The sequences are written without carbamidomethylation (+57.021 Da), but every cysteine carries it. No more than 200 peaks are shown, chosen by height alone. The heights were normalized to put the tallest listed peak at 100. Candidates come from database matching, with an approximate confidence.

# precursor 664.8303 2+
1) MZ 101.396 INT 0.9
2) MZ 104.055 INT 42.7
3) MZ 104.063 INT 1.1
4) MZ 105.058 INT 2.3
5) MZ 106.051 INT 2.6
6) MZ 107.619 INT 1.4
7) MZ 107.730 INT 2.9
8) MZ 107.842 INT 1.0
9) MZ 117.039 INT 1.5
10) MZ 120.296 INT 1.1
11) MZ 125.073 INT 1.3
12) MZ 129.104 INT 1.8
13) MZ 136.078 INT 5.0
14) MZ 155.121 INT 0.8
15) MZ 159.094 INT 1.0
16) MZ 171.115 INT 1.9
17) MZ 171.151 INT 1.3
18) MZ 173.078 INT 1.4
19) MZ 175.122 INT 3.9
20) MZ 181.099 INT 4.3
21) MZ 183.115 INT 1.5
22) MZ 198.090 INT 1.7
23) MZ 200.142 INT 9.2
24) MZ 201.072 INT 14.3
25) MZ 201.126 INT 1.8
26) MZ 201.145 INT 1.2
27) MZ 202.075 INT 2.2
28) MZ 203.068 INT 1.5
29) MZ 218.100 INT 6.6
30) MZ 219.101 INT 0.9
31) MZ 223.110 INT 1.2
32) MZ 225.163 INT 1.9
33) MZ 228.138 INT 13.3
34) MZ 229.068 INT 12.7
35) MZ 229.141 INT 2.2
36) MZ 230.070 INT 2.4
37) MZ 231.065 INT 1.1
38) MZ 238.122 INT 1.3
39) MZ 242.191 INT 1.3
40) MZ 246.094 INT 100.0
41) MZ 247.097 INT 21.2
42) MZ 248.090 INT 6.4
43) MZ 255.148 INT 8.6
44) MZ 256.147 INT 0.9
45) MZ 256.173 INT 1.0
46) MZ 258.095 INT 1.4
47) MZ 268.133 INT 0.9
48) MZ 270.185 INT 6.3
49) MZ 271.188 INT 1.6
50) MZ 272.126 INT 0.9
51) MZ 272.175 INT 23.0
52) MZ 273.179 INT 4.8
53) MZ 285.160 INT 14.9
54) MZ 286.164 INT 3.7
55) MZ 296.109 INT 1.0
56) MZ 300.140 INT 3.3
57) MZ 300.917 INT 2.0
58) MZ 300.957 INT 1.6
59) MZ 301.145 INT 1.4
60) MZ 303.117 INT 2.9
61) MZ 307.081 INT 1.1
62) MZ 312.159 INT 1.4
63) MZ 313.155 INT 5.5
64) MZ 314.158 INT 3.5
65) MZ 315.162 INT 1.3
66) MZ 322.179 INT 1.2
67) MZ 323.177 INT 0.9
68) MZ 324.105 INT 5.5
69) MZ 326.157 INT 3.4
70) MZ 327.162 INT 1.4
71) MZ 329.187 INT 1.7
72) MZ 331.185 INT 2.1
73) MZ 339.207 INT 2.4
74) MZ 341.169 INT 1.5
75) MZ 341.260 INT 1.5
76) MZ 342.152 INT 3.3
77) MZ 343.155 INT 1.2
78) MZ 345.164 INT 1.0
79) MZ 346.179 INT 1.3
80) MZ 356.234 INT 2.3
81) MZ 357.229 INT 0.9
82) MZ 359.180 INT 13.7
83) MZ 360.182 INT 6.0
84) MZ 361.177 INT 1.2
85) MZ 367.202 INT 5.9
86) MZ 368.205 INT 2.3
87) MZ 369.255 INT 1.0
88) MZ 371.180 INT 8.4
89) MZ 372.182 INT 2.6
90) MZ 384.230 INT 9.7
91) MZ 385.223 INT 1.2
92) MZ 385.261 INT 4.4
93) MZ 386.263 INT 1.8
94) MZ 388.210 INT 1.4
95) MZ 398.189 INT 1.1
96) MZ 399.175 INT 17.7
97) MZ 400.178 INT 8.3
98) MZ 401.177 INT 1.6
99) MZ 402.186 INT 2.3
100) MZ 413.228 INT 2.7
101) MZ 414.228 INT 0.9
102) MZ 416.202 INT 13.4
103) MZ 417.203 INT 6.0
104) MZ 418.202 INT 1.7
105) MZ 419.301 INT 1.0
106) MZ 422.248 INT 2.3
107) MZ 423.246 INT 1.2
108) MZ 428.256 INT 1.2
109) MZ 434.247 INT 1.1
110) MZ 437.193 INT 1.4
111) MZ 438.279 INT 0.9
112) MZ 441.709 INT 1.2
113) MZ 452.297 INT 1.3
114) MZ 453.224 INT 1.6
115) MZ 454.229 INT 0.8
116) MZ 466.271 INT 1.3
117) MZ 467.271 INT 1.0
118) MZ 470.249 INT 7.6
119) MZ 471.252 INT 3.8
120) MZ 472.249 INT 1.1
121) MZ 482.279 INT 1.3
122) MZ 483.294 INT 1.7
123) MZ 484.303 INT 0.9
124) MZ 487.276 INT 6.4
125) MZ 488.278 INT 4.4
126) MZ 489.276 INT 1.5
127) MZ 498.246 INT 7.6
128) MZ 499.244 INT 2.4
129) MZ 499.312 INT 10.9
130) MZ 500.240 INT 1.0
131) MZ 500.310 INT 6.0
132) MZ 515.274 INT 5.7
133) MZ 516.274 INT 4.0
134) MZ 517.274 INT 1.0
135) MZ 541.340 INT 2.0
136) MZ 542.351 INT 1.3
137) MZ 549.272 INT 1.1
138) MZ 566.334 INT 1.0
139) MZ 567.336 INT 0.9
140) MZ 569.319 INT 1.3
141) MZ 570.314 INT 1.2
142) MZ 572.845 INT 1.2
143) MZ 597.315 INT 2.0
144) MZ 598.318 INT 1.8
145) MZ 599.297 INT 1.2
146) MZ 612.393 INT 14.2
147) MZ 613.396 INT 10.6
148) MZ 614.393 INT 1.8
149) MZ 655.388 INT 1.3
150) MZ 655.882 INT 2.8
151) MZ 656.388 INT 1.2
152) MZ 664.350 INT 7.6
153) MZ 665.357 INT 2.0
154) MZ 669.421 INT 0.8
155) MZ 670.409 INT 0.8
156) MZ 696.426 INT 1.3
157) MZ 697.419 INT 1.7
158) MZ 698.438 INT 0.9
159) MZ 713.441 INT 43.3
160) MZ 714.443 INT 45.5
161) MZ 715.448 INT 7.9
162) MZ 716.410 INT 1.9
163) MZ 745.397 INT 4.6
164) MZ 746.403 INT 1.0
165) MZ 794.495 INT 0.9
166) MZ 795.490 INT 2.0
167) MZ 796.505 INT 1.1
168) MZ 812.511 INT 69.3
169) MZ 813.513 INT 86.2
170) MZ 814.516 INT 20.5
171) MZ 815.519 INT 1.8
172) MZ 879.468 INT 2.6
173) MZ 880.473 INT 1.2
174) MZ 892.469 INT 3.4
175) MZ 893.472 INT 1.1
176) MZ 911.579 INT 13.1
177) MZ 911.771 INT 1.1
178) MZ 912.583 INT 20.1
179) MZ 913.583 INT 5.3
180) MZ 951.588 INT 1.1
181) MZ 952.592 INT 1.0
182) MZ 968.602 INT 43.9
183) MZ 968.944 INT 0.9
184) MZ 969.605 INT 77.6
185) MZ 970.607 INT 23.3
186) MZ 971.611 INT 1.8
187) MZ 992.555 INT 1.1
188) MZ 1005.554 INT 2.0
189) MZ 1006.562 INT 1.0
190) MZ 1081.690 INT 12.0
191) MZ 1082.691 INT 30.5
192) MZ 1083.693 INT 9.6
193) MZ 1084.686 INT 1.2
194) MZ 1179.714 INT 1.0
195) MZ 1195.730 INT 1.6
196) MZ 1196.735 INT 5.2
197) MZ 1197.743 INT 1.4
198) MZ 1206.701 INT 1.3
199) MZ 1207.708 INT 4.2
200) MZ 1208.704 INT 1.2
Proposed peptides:
1. YCIFPVDWTK - 85%
Modified residues: only the fixed ones | Elemental formula: C64H89N13O16S | Explained intensity: 3% | Cleavages seen: 5 of 9 | Protein: Uncharacterized protein (BTBSAS_280010, A0A1D2KA00) | Residues whose order the peaks leave open: Y1-C2, P5-V6, W8-K10
Labelled peaks:
mz,ion
129.104,y1-H2O
136.078,imm(Y)
159.094,imm(W)
296.109,a2
324.105,b2
434.247,y3
437.193,b3
549.272,y4
745.397,y6
746.403,y6 iso1
892.469,y7
893.472,y7 iso1
1005.554,y8
1006.562,y8 iso1

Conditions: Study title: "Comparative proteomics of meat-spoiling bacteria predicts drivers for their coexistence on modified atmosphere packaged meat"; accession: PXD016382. Conditions of this sample: material: bacterial cells; medium: meat simulation medium; time: exponential growth phase. enzyme=trypsin. Instrument: Q Exactive HF-X, HCD.